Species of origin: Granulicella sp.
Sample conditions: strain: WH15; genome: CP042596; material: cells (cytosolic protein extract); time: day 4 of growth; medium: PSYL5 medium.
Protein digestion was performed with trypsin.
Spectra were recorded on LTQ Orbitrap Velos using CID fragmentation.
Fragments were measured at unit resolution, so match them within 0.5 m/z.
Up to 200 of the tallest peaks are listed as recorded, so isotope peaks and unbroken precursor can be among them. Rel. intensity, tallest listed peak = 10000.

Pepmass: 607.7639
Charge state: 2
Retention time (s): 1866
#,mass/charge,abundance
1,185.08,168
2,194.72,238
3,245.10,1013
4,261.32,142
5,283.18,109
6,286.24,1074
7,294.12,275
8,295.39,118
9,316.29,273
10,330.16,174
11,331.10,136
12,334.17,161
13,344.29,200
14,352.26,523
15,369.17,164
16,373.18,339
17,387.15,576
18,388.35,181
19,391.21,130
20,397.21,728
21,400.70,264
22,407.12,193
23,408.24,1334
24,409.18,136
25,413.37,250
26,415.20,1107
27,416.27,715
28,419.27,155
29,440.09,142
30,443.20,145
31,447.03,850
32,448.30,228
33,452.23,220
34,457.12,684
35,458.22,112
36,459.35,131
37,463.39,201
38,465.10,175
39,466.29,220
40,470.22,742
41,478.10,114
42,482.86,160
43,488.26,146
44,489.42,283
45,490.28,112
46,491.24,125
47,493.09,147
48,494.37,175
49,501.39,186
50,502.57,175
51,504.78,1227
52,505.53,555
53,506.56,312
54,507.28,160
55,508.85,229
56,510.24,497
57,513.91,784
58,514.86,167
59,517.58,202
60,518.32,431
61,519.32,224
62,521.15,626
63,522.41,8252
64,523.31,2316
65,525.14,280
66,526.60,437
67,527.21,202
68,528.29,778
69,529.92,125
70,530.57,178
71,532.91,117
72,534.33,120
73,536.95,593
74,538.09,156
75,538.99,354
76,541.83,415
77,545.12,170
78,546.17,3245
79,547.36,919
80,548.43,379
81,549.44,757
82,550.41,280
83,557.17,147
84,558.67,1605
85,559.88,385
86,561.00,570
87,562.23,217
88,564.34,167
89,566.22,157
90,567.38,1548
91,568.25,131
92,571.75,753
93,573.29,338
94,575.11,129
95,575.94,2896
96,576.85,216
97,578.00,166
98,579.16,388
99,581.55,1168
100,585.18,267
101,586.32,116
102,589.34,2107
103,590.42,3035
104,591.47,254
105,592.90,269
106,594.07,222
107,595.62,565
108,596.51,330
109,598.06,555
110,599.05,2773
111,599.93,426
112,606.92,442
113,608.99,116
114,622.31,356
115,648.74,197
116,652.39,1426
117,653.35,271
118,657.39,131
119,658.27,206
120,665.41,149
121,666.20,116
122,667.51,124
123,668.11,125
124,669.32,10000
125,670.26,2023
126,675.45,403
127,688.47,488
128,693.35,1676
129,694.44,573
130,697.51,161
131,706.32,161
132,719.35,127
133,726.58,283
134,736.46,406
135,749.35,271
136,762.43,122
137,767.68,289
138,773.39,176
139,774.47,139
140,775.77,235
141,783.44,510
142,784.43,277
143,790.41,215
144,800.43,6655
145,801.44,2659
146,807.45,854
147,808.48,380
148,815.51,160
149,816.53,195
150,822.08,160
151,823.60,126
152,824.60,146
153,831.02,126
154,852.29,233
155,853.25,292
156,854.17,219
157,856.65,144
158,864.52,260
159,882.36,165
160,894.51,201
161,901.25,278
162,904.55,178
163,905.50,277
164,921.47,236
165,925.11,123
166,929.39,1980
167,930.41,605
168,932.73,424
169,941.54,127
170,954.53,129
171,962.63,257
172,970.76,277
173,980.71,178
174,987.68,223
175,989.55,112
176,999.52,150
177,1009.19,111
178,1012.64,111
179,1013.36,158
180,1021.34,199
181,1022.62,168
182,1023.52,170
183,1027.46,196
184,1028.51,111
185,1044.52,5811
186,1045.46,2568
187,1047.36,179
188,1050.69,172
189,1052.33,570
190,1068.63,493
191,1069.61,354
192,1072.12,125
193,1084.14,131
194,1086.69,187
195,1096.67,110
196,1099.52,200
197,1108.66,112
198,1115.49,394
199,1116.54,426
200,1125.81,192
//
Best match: VADEMFNNM[Oxidation]K, 0.99
Molecular formula: C50H79N13O18S2
Precursor mass error: +2.1 ppm
Explained intensity: 52%
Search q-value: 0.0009
Residues the ladder does not order: M9-K10
Peak annotations: 294.12 -> y2; 408.24 -> y3; 522.41 -> y4; 669.32 -> y5; 800.43 -> y6; 929.39 -> y7; 1044.52 -> y8; 1115.49 -> y9; 286.24 -> b3; 415.20 -> b4; 546.17 -> b5; 693.35 -> b6; 807.45 -> b7; 921.47 -> b8; 652.39 -> y5-17; 397.21 -> b4-18; 528.29 -> b5-18; 790.41 -> b7-17; 599.05 -> parent-18(2+); 409.18 -> y3 13C; 523.31 -> y4 13C; 547.36 -> b5 13C; 653.35 -> y5-17 13C; 670.26 -> y5 13C; 694.44 -> b6 13C; 801.44 -> y6 13C; 808.48 -> b7 13C; 930.41 -> y7 13C; 1045.46 -> y8 13C